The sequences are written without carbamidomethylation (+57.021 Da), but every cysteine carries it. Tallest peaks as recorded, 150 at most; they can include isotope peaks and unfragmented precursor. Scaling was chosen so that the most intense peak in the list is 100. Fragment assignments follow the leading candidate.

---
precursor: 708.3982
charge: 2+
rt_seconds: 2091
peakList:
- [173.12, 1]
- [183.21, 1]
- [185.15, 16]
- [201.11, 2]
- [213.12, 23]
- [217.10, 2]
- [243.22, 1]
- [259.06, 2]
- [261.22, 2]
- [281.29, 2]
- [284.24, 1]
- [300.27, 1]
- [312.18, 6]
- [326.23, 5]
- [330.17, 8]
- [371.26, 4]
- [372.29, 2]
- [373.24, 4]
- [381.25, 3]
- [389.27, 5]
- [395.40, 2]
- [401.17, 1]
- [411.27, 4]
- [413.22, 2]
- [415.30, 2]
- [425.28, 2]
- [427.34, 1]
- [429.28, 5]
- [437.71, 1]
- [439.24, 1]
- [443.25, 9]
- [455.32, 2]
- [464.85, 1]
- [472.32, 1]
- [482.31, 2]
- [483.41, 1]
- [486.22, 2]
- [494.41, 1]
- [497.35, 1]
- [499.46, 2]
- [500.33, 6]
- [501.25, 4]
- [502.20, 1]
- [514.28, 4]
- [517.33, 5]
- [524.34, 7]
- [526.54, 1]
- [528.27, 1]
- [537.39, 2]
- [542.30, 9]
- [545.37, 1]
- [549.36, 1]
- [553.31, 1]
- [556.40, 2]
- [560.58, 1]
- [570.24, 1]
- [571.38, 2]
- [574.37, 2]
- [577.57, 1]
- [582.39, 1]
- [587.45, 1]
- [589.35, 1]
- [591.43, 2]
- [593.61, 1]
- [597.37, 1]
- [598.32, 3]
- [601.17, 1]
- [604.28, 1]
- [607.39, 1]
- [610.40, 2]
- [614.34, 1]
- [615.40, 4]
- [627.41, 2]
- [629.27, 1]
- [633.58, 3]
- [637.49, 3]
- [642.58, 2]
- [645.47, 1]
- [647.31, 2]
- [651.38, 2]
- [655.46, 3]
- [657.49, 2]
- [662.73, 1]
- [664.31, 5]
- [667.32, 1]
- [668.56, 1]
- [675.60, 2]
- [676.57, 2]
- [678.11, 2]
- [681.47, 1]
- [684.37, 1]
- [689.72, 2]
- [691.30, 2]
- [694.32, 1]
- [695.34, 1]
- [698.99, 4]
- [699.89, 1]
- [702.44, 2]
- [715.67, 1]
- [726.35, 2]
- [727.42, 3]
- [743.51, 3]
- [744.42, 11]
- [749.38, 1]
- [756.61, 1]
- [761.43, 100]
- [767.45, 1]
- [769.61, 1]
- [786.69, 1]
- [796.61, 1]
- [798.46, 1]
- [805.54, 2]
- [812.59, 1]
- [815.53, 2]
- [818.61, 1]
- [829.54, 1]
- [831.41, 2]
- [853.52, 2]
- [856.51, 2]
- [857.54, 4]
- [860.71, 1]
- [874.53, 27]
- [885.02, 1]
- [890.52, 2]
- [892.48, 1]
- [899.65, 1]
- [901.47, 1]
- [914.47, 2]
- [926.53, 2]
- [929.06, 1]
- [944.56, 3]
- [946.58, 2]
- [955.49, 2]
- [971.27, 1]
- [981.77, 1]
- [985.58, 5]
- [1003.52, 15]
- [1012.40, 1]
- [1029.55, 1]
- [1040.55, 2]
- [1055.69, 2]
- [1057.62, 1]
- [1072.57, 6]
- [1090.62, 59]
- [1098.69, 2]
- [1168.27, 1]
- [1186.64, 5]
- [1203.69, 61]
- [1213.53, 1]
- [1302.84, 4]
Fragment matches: 389.27: y3 +QNK, 517.33: y4 +Q, 664.31: y5 +F, 761.43: y6 +P, 381.25: y6²⁺, 874.53: y7 +L, 1003.52: y8 +E, 1090.62: y9 +S, 1203.69: y10 +I, 1302.84: y11 +V, 213.12: b2 +IV, 326.23: b3 +I, 413.22: b4 +S, 542.30: b5 +E, 655.46: b6 +L, 371.26: y3-H2O, 500.33: y4-NH3, 743.51: y6-H2O, 744.42: y6-NH3, 857.54: y7-NH3, 985.58: y8-H2O, 1072.57: y9-H2O, 1186.64: y10-NH3, 395.40: b4-H2O, 524.34: b5-H2O, 637.49: b6-H2O, 185.15: a2, 514.28: a5, 627.41: a6
Proposed sequence: IVISELPFQQNK (confidence 99%)
Monoisotopic mass: 1414.7820 Da; Matched intensity: 65%; Backbone bonds with an ion: 9 of 11

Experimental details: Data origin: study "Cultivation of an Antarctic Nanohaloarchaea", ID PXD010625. Sample conditions: run type: fraction series; organism: Candidatus Nanohaloarchaeum antarcticus with Halorubrum lacusprofundi (enrichment co-culture); material: cells (whole cell protein extract); extract: SDS-PAGE gel slice, in-gel trypsin digest; fraction: gel slice 95-175 kDa. Peptides were produced with trypsin as the protease. Which instrument? Orbitrap Fusion Lumos. Fragments were measured at unit resolution, so match them within 0.5 m/z.